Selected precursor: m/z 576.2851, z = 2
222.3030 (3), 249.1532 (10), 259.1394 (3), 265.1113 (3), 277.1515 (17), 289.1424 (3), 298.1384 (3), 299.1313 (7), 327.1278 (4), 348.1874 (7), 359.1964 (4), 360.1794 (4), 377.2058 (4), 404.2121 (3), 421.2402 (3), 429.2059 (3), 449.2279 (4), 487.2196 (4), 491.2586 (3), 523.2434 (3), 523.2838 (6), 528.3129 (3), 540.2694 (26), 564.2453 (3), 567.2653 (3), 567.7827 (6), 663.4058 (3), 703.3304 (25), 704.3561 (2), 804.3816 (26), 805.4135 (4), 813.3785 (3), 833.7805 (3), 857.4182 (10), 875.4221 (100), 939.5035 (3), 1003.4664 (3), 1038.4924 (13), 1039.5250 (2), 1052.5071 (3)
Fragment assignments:
ion	m/z
y3+ +TTR	377.2058
y4+ +Y	540.2694
y5+ +Y	703.3304
y6+ +T	804.3816
y7+ +A	875.4221
y8+ +Y	1038.4924
b2+ +IY	277.1515
b3+ +A	348.1874
b4+ +T	449.2279
y3-H2O+	359.1964
y3-NH3+	360.1794
y4-NH3+	523.2434
y7-H2O+	857.4182
y7-H2O++	429.2059
b2-H2O+	259.1394
a2+	249.1532
a4+	421.2402
parent-NH3++	567.7827
int YY	327.1278
Rank 1: IYATYYTTR - 0.99
Elemental formula: C54H78N12O16
Theoretical neutral mass: 1150.5659 Da
Precursor error: -8.9 ppm
Matched intensity: 80%
Bond coverage: 6 of 8
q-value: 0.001
Neutral mass: 1150.556 Da
Residues whose order the peaks leave open: T7-R9

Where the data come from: The peptides come from proteins digested with trypsin.